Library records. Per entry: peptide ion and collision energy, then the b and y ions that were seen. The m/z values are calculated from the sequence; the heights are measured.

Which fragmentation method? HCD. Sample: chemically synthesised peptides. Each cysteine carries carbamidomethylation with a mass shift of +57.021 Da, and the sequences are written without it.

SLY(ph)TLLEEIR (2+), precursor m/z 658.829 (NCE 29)
175.119; 0.15 = y1
201.123; 0.26 = b2
288.203; 0.13 = y2
417.246; 0.13 = y3
444.153; 0.28 = b3
545.201; 0.17 = b4
546.288; 0.39 = y4
615.312; 0.06 = y9++
658.285; 0.64 = b5
772.456; 0.24 = y6
873.504; 0.51 = y7
1116.534; 1.00 = y8

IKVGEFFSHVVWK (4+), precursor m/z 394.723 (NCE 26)
147.113; 0.32 = y1
242.186; 0.07 = b2
264.163; 0.06 = b5++
301.501; 0.06 = y7+++
333.192; 0.44 = y2
334.698; 0.36 = y5++
341.255; 0.03 = b3
349.187; 0.02 = b9+++
350.524; 0.06 = y8+++
378.214; 0.51 = y6++
398.276; 0.02 = b4
415.233; 0.06 = b11+++
432.261; 0.32 = y3
445.568; 0.02 = y11+++
451.748; 0.80 = y7++
477.259; 0.03 = b12+++
488.266; 1.00 = y12+++
523.277; 0.05 = b9++
525.282; 0.47 = y8++
527.319; 0.08 = b5
531.329; 0.37 = y4
589.803; 0.06 = y9++
618.314; 0.67 = y10++
667.848; 0.27 = y11++
674.387; 0.06 = b6
755.420; 0.37 = y6
902.488; 0.20 = y7
1049.557; 0.06 = y8

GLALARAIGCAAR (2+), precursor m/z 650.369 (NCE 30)
171.113; 0.34 = b2
175.119; 1.00 = y1
242.150; 0.59 = b3
355.234; 0.09 = b4
534.245; 0.35 = y5
582.372; 0.22 = b6
647.329; 0.31 = y6
718.366; 0.53 = y7
766.493; 0.21 = b8
823.515; 0.09 = b9
983.545; 0.11 = b10
1054.583; 0.11 = b11
1125.620; 0.65 = b12

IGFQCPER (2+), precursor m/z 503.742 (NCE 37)
171.113; 0.11 = b2
175.119; 0.38 = y1
304.162; 0.03 = y2
318.181; 0.03 = b3
345.155; 0.01 = y5++
401.214; 0.57 = y3
446.240; 0.02 = b4
561.245; 0.41 = y4
689.304; 0.20 = y5
836.372; 0.22 = y6
893.393; 1.00 = y7

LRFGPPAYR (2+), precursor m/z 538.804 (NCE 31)
175.119; 0.57 = y1
270.192; 0.24 = b2
286.171; 0.08 = b5++
302.166; 0.09 = y5++
334.698; 0.06 = b6++
338.182; 0.02 = y2
370.216; 0.02 = b7++
404.211; 0.02 = y7++
417.261; 0.02 = b3
474.282; 0.11 = b4
482.262; 0.08 = y8++
506.272; 0.06 = y4
571.335; 0.09 = b5
603.325; 0.23 = y5
660.346; 0.43 = y6
739.425; 0.44 = b7
807.415; 1.00 = y7
902.488; 0.33 = b8

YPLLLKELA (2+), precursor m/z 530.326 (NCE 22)
261.123; 0.25 = b2
374.207; 0.12 = b3
448.794; 1.00 = y8++
485.802; 0.50 = b8++
487.292; 0.25 = b4
573.361; 0.38 = y5
686.445; 0.25 = y6
799.529; 0.50 = y7

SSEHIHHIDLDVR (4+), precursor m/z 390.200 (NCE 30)
175.071; 0.03 = b2
175.119; 0.17 = y1
274.187; 1.00 = y2
352.833; 0.02 = b9+++
389.214; 0.17 = y3
414.691; 0.04 = b7++
418.895; 0.08 = y10+++
434.238; 0.09 = y7++
441.173; 0.03 = b4
490.920; 0.05 = y12+++
502.298; 0.12 = y4
502.767; 0.10 = y8++
528.747; 0.19 = b9++
554.257; 0.04 = b5
559.309; 0.03 = y9++
617.325; 0.27 = y5
627.839; 0.04 = y10++
691.316; 0.06 = b6
692.336; 0.03 = b12++
730.409; 0.14 = y6
867.468; 0.09 = y7
1004.527; 0.02 = y8

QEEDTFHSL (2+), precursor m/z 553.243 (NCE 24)
110.071; 0.13 = immonium H
132.102; 0.08 = y1
219.134; 0.30 = y2
258.108; 0.32 = b2
302.658; 0.05 = y5++
356.193; 0.57 = y3
360.172; 0.02 = y6++
387.151; 0.07 = b3
424.693; 0.17 = y7++
444.180; 0.12 = b7++
487.696; 0.27 = b8++
502.178; 0.02 = b4
503.261; 0.79 = y4
604.309; 0.94 = y5
719.336; 1.00 = y6
750.294; 0.03 = b6
848.378; 0.86 = y7
887.353; 0.07 = b7
977.421; 0.15 = y8

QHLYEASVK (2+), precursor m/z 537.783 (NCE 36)
147.113; 1.00 = y1
246.181; 0.32 = y2
266.125; 0.24 = b2
333.213; 0.46 = y3
379.209; 0.20 = b3
404.250; 0.44 = y4
473.753; 0.15 = y8++
533.293; 0.27 = y5
696.356; 0.85 = y6
809.440; 0.76 = y7

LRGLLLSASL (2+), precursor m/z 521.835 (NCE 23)
132.102; 0.21 = y1
219.134; 0.82 = y2
270.192; 0.01 = b2
290.171; 0.09 = y3
333.737; 0.01 = b6++
377.203; 0.13 = y4
377.253; 0.06 = b7++
412.771; 0.21 = b8++
440.298; 0.04 = b4
456.287; 0.35 = b9++
490.287; 0.04 = y5
553.382; 0.12 = b5
603.371; 0.02 = y6
666.466; 0.43 = b6
753.498; 0.27 = b7
824.535; 1.00 = b8
911.567; 0.33 = b9
929.578; 0.02 = y9

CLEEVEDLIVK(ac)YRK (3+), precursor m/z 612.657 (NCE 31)
147.113; 0.03 = y1
274.122; 0.30 = b2
303.214; 0.04 = y2
368.229; 0.11 = y5++
403.165; 0.17 = b3
424.771; 0.08 = y6++
466.277; 0.22 = y3
481.313; 0.12 = y7++
532.207; 0.15 = b4
538.827; 0.12 = y8++
603.348; 0.23 = y9++
631.276; 0.07 = b5
636.383; 0.54 = y4
652.882; 0.30 = y10++
717.404; 0.25 = y11++
735.451; 1.00 = y5
781.925; 0.75 = y12++
838.467; 0.12 = y13++
848.535; 0.47 = y6
875.345; 0.13 = b7
961.619; 0.22 = y7
988.429; 0.03 = b8
1076.646; 0.22 = y8
1205.689; 0.16 = y9
1304.757; 0.04 = y10